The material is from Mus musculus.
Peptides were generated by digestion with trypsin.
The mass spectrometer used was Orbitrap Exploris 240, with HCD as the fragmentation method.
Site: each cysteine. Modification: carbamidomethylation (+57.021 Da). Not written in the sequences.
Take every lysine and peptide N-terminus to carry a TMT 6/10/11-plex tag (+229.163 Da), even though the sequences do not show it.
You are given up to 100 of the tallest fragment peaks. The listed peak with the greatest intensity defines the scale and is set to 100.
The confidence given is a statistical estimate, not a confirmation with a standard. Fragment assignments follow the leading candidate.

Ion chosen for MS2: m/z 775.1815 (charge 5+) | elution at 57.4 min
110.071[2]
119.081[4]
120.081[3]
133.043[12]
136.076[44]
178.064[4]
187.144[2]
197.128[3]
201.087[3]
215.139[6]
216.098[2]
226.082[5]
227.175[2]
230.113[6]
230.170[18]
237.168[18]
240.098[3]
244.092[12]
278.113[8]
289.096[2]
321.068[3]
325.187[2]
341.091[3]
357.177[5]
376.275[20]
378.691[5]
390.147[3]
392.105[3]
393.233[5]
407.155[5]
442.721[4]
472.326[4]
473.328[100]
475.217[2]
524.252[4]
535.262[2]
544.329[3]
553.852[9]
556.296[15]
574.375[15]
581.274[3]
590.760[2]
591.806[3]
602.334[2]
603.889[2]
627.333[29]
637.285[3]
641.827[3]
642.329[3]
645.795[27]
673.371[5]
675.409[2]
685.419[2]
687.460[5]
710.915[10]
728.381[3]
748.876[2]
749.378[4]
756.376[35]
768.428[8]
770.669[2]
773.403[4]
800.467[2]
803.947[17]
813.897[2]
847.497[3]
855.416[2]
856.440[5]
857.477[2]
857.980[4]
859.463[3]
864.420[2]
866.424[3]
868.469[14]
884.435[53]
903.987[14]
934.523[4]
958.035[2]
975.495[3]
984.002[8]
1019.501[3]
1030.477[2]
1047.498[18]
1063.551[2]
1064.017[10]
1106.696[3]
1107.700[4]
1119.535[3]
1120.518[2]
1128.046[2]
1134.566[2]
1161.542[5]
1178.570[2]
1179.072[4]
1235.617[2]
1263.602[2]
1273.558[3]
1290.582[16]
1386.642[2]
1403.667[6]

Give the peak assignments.
376.275 y1, 473.328 y2, 237.168 y2^2, 574.375 y3, 687.460 y4, 847.497 y5, 934.523 y6, 710.915 y8^2, 768.428 y9^2, 803.947 y10^2, 868.469 y11^2, 903.987 y12^2, 984.002 y13^2, 1064.017 y14^2, 1128.046 y15^2, 1178.570 y16^2, 393.233 b1, 556.296 b2, 627.333 b3, 756.376 b4, 884.435 b5, 1047.498 b6, 1161.542 b7, 1290.582 b8, 1403.667 b9, 859.463 y11-H2O^2, 975.495 y13-NH3^2, 1119.535 y15-NH3^2, 866.424 b5-H2O, 1030.477 b6-NH3, 1273.558 b8-NH3, 1386.642 b9-NH3, 728.381 a4, 856.440 a5, 1019.501 a6, 187.144 internal-LT-CO, 197.128 internal-LT-H2O, 201.087 internal-AE, 215.139 internal-LT, 216.098 internal-NE-CO, 226.082 internal-NE-H2O, 227.175 internal-IL, 230.113 internal-TQ, 244.092 internal-NE, 278.113 internal-YN, 289.096 internal-QC, 321.068 internal-CC, 357.177 internal-NEI, 392.105 internal-CCA, 407.155 internal-YNE, 544.329 internal-ADK, 602.334 internal-DKE, 673.371 internal-EADK, 133.043 immonium C(cam), 136.076 immonium Y, 230.170 intact tag, 1179.072 y16^2+i

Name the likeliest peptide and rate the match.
{"YYAEQYNEILTQCCAEADKESCLTPK": "almost certain"}

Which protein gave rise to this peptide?
Albumin (Alb, P07724), residues 180 to 205.

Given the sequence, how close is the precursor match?
The error is -0.3 ppm, given a calculated m/z of 775.1817.

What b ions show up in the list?
b1, b2, b3, b4, b5, b6, b7, b8 and b9.